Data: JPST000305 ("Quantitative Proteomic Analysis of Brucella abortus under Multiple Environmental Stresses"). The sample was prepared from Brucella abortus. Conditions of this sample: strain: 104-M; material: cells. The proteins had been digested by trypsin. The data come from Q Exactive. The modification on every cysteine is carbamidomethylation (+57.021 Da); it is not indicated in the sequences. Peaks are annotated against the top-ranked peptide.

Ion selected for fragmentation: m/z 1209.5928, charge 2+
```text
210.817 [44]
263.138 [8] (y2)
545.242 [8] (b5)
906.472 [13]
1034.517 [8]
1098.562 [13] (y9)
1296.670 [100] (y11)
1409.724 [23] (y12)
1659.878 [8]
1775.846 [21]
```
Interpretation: NLMDAVDSYIPTPERPIDQPF (confidence 90%)
Modified residues: none
Chemical formula: C108H164N26O35S
Precursor error: +5.7 ppm
Intensity explained: 61%
Taxon: Brucella abortus
Cleavage: one end was not made by the enzyme
Order not shown by the fragments: N1-A5, V6-Y9, P11-T12, P13-Q19, P20-F21